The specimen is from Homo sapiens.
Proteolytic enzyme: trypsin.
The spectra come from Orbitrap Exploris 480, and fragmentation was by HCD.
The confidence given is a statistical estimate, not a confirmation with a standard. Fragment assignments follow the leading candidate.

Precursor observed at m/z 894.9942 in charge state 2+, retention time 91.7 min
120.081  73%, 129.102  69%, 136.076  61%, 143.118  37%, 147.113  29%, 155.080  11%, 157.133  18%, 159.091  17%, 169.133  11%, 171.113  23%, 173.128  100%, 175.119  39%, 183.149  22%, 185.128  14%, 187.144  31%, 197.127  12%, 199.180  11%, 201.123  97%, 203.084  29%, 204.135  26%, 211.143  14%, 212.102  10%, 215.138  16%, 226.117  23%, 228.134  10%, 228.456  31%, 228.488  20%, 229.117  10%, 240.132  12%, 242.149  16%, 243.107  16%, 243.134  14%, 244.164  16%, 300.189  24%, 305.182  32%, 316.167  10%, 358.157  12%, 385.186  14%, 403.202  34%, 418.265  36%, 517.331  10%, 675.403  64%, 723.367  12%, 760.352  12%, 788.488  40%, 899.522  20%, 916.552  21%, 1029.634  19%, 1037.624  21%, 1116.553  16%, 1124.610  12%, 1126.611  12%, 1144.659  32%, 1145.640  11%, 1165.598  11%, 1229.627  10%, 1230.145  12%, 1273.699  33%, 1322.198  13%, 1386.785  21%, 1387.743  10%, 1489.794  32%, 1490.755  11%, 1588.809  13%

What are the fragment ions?
129.10 y1-18; 143.12 int IG-28; 147.11 y1; 171.11 int IG; 173.13 a2; 187.14 int LT-28; 197.13 int LT-18; 201.12 b2; 203.08 int VC; 204.14 y2; 215.14 int LT; 229.12 int DL; 242.15 int LQ; 243.13 int LE; 300.19 b3; 305.18 y3; 316.17 int IVC; 385.19 b4-18; 403.20 b4; 418.27 y4; 517.33 y5; 675.40 y7; 760.35 b7; 788.49 y8; 899.52 y9-17; 916.55 y9; 1029.63 y10; 1144.66 y11; 1273.70 y12; 1386.79 y13; 1489.79 y14

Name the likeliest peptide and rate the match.
1) SIVCLEDLQIGTVLTGK | 0.99

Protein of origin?
S1 RNA-binding domain-containing protein 1 (SRBD1, Q8N5C6), residues 909 to 925.